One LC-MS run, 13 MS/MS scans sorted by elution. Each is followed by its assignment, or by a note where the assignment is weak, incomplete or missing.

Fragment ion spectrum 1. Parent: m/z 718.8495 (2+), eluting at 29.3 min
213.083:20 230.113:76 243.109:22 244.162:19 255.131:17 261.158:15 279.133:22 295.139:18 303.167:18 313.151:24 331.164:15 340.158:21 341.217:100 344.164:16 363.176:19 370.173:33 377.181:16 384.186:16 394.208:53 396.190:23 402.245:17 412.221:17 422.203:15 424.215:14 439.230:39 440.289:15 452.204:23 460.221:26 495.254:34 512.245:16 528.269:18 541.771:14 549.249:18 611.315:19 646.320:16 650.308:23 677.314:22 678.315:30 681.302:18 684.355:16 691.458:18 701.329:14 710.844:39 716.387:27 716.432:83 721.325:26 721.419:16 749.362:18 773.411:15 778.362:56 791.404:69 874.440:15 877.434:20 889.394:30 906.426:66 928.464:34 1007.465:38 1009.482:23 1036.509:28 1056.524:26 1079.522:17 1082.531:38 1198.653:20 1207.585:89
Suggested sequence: ATASVTPQHWQPN [99%]
Molecular formula: C63H93N19O20 | Monoisotopic mass: 1435.6844 Da | Matched intensity: 29% | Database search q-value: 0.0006 | Termini: one end was not made by the enzyme | Residues whose order the peaks leave open: A1-S4, P7-Q8, H9-W10, P12-N13
Fragment assignments: {"b11": 1207.585, "y2": 230.113, "y7": 906.426, "y8": 1007.465, "y7-17": 889.394, "b4-18": 313.151, "QHW internal": 452.204, "PQHWQ internal": 677.314, "y3-18": 340.158, "y2-17": 213.083, "PQH internal": 363.176, "y5": 681.302, "a4": 303.167, "b10": 1079.522, "b5-18": 412.221, "b4": 331.164}

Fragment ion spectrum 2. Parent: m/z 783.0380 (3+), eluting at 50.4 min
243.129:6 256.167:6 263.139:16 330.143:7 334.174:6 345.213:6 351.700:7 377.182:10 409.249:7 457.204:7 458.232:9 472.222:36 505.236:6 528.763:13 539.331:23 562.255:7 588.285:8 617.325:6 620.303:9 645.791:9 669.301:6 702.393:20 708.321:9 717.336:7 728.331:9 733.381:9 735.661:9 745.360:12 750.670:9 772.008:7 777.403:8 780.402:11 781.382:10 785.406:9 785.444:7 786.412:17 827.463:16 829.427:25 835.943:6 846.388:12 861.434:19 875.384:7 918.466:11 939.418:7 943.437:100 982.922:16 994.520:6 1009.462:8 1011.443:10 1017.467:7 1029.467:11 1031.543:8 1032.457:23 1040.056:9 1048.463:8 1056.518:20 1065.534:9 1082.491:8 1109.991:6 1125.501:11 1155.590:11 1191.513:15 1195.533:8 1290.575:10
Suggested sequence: NVYYC[Carbamidomethyl]VGTAYVLPEENEPTK at M+1 [90%]
Molecular formula: C105H156N24O35S | Monoisotopic mass: 2345.0886 Da | Matched intensity: 32% | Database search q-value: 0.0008 | Residues whose order the peaks leave open: N1-Y3, Y4-Y10, E15-E17, P18-K20
Fragment assignments: {"y8": 943.437, "y8^2": 472.222, "y9": 1056.518, "b10": 1191.513, "y9^2": 528.763, "y7": 846.388, "y10": 1155.590, "b3": 377.182, "b11": 1290.575, "y6": 717.336, "y3": 345.213, "AYV internal": 334.174}

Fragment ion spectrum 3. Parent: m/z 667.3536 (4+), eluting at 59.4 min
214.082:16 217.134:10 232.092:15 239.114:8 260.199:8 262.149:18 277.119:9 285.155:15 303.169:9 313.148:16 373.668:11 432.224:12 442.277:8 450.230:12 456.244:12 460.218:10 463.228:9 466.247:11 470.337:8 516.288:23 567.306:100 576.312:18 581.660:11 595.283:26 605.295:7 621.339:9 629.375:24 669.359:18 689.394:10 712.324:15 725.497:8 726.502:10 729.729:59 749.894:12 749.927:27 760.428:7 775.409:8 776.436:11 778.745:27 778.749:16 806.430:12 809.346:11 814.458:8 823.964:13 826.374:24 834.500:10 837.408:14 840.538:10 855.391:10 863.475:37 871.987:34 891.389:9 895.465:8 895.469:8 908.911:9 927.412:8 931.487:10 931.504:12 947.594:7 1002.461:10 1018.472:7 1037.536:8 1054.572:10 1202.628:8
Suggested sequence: SGSVFPLDHLIHLDVRPYLNESR at M+2 [90%]
Molecular formula: C120H186N34O35 | Monoisotopic mass: 2663.3820 Da | Matched intensity: 34% | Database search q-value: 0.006 | Residues whose order the peaks leave open: S1-S3, P6-D8, H9-L10, H12-D14, V15-E21, S22-R23
Fragment assignments: {"y9^2": 567.306, "y18^3": 729.729, "PLDHL internal": 576.312, "y2": 262.149, "b4-18": 313.148, "y19^3": 778.749, "b3-18": 214.082, "b3": 232.092, "y12^2": 749.894, "y13^2": 806.430, "y15^2": 931.504, "PLDHLI internal": 689.394, "b5-18": 460.218, "PLDH internal": 463.228, "y15^3": 621.339}

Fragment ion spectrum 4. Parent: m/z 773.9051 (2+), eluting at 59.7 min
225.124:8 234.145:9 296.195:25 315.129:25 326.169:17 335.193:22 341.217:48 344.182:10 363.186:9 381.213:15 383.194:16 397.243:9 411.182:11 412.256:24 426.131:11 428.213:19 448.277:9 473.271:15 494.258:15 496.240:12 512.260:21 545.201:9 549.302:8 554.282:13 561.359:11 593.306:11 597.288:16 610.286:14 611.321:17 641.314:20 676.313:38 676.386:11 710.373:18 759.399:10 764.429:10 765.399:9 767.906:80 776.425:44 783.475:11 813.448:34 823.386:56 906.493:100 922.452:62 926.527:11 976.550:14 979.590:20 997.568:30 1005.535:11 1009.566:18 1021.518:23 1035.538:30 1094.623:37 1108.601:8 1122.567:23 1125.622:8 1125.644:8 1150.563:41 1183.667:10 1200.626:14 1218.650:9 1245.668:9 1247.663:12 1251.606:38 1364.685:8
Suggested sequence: [Delta:H(2)C(2)]-VGLTDEPVITDSFK [85%]
Monoisotopic mass: 1545.7926 Da | Matched intensity: 28% | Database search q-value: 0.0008 | Residues whose order the peaks leave open: V1-G2, P7-V8, S12-K14
Fragment assignments: {"y8": 906.493, "y10": 1150.563, "y11": 1251.606, "y9": 1035.538, "b3": 296.195, "b6": 641.314, "y6": 710.373, "EPV internal": 326.169, "y5": 597.288, "y3": 381.213, "b5-18": 494.258, "y4": 496.240, "precursor-17^2": 765.399, "b4": 397.243, "y12": 1364.685}

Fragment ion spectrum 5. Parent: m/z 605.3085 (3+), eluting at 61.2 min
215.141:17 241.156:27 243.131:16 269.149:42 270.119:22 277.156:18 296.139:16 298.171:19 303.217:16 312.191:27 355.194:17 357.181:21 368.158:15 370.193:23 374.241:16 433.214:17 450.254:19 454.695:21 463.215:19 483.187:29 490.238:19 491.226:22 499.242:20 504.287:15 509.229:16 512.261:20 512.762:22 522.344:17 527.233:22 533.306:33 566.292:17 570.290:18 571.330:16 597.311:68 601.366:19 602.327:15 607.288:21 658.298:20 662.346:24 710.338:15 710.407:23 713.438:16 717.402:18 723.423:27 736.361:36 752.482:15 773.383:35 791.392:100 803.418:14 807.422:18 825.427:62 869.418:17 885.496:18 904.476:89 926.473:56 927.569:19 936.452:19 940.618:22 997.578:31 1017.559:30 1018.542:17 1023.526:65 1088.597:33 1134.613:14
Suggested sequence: [Delta:H(2)C(2)]-ELEEAQALLEETEKR [85%]
Monoisotopic mass: 1812.9105 Da | Matched intensity: 35% | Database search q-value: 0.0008 | Residues whose order the peaks leave open: E1-L2, A5-Q6, T12-E13, K14-R15
Fragment assignments: {"y6": 791.392, "y7": 904.476, "b9": 1023.526, "b2": 269.149, "y13^2": 773.383, "y9": 1088.597, "y4": 533.306, "y8": 1017.559, "a2": 241.156, "y5": 662.346, "a3": 370.193, "b4": 527.233, "a4": 499.242, "y2": 303.217, "b4-18": 509.229}

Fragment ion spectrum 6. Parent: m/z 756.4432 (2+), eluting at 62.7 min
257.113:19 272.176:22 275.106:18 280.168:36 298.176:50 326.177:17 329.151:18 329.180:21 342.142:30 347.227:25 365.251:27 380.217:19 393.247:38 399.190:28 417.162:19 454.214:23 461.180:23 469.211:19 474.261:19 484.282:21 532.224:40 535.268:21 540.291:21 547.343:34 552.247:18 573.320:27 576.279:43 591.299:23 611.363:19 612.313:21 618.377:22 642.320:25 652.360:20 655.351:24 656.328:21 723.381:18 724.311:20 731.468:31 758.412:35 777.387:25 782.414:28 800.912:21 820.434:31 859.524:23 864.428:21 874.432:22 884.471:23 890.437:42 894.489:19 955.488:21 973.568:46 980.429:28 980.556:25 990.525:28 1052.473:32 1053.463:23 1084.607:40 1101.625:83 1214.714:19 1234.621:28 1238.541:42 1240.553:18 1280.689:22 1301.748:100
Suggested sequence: [Delta:H(2)C(2)]-IASIQNQLASLSIK [90%]
Monoisotopic mass: 1510.8719 Da | Matched intensity: 33% | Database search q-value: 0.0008 | Residues whose order the peaks leave open: I1-A2, S10-L11, S12-K14
Fragment assignments: {"y12": 1301.748, "y10": 1101.625, "b3": 298.176, "y9": 973.568, "y10-17": 1084.607, "b4-18": 393.247, "b3-18": 280.168, "y5": 547.343, "y7": 731.468, "y3": 347.227, "y8": 859.524, "y6": 618.377, "SIQ internal": 329.180, "y11": 1214.714, "b8": 894.489}

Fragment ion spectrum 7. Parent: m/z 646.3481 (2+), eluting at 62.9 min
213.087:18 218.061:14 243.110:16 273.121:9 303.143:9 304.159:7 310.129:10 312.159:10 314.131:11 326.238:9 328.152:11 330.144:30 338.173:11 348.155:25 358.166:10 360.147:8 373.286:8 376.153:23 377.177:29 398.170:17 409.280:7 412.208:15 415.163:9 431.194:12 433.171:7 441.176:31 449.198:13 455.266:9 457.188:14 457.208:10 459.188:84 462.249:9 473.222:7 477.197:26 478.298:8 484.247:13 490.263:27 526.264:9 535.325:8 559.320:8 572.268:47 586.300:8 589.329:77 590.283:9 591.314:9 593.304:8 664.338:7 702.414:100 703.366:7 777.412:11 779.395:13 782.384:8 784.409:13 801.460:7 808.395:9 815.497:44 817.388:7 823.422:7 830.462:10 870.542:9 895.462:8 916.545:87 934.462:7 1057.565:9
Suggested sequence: [Delta:H(2)C(2)]-EGYTLLVLSDR [90%]
Monoisotopic mass: 1290.6820 Da | Matched intensity: 55% | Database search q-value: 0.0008 | Residues whose order the peaks leave open: E1-G2, S9-R11
Fragment assignments: {"y6": 702.414, "y8": 916.545, "b4-18": 459.188, "y5": 589.329, "b5-18": 572.268, "y7": 815.497, "y3": 377.177, "y4": 490.263, "b4": 477.197, "a3": 348.155, "b3": 376.153, "b2": 213.087, "b5": 590.283, "y2-17": 273.121, "y3-17": 360.147, "b6": 703.366}

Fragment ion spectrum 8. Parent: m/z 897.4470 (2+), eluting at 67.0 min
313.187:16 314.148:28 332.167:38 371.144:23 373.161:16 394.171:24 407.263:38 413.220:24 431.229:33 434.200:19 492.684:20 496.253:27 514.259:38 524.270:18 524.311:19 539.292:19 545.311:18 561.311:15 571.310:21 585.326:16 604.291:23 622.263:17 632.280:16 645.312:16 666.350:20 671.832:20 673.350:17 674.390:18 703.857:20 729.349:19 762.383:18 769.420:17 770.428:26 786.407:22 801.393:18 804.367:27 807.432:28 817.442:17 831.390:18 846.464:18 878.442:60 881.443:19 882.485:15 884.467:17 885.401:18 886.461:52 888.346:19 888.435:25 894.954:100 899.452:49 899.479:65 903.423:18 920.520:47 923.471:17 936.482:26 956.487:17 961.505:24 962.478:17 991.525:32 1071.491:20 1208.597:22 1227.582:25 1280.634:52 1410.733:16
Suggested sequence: TVANQPPVISFQQMSF [75%]
Fragment assignments: {"y11": 1280.634, "b9": 920.520, "b5": 514.259, "b8": 807.432, "b5-18": 496.253, "precursor-18^2": 888.435, "y5-18": 622.263, "b13": 1410.733}

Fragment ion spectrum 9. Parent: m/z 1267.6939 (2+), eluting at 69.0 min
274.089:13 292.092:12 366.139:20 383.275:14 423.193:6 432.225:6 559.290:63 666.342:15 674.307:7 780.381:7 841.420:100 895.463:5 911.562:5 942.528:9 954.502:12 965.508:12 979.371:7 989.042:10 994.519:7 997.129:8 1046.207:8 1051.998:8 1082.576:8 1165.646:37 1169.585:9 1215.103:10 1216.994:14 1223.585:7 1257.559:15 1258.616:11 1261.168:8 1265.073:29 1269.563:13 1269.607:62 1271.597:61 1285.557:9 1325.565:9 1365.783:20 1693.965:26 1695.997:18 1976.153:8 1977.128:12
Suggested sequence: ILRPGLAITEMAVSQLPGQPSAVW [90%]
Molecular formula: C115H188N30O32S | Monoisotopic mass: 2533.3727 Da | Matched intensity: 38% | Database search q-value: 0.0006 | Termini: one end was not made by the enzyme | Residues whose order the peaks leave open: I1-R3, P4-V13, S14-Q15, P17-Q19, P20-V23
Fragment assignments: {"y8": 841.420, "y5": 559.290, "b23^2": 1165.646, "b16": 1693.965, "b13": 1365.783, "b3": 383.275, "y9": 954.502, "y11": 1169.585}

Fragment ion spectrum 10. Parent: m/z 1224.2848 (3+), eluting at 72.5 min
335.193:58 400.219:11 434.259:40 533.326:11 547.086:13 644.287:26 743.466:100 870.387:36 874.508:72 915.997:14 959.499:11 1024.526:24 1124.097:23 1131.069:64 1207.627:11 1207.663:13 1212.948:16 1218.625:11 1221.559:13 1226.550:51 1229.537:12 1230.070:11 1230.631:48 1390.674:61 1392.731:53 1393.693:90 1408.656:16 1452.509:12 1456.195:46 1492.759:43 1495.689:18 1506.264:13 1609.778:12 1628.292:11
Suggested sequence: ATQVDEPEPQVDVSLGASGP[Oxidation]ALVGEDFAMPIVVTSK at M+1 [65%]; ATQVDEPEP[Oxidation]QVDVSLGASGPALVGEDFAMPIVVTSK at M+1 [20%]
The peaks do not settle the modification site.
Fragment assignments (best match): {"y7": 743.466, "y13": 1393.693, "y8": 874.508, "b13-18": 1390.674, "y3": 335.193, "y14": 1492.759, "y4": 434.259, "b8": 870.387, "b6": 644.287, "b14": 1495.689, "b13": 1408.656, "b4": 400.219, "y5": 533.326, "y11": 1207.627}

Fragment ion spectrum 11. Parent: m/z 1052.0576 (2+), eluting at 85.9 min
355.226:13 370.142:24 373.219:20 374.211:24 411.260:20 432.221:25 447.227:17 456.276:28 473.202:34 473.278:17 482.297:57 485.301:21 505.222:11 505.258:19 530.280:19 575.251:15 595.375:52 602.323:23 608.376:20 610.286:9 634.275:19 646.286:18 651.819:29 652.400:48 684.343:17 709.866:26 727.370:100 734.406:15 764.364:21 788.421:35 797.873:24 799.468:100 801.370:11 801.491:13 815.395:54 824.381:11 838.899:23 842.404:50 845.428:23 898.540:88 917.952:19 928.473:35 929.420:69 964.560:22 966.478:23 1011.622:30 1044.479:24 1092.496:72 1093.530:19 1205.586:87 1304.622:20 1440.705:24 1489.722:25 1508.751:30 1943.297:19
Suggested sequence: [Delta:H(2)C(2)]-TAVLALGFVLYSDPEQTPR [90%]
Monoisotopic mass: 2102.1048 Da | Matched intensity: 50% | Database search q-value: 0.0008 | Residues whose order the peaks leave open: T1-L4, P14-Q16, T17-R19
Fragment assignments: {"b8": 799.468, "y6": 727.370, "b9": 898.540, "y10": 1205.586, "y9": 1092.496, "y8": 929.420, "b5": 482.297, "b6": 595.375, "y7": 842.404, "b7": 652.400, "b10": 1011.622, "y13": 1508.751, "b4": 411.260, "y3": 373.219, "y11": 1304.622, "y7-18": 824.381}

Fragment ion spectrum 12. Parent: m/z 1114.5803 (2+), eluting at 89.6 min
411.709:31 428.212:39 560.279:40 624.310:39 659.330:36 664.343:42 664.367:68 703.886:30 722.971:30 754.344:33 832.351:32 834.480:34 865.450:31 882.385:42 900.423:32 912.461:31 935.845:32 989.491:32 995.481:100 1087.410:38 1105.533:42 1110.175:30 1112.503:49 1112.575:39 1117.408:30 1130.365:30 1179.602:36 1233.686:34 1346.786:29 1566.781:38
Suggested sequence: [Acetyl]-LFESYAEILASQGLLTTAMK [35%]
Fragment assignments: {"b8": 995.481, "y6": 664.367, "b7": 882.385, "b10": 1179.602, "y8": 834.480, "y12": 1233.686, "y13": 1346.786}

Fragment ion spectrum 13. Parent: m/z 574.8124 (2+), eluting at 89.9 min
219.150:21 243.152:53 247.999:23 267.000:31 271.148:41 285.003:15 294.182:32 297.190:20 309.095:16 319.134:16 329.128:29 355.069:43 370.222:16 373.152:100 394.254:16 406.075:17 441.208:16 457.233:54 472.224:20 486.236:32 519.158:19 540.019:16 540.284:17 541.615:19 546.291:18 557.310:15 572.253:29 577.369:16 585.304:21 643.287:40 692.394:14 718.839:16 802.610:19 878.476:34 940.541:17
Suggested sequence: [Delta:H(2)C(2)]-MLWDALVFK [90%]
Monoisotopic mass: 1147.6100 Da | Matched intensity: 48% | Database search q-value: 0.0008 | Residues whose order the peaks leave open: M1-L2, L6-V7, F8-K9
Fragment assignments: {"WDA internal": 373.152, "b3": 457.233, "a2": 243.152, "b2": 271.148, "b5": 643.287, "y7": 878.476, "LWDA internal": 486.236, "y2": 294.182, "b4": 572.253, "y5": 577.369, "y6": 692.394}

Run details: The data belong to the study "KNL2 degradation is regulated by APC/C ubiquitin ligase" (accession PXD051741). Taxon: Arabidopsis thaliana. Recorded for this sample: extract: IgG bead affinity purification, in-gel tryptic digest. The enzyme used for digestion was trypsin. Mass spectrometer used: maXis.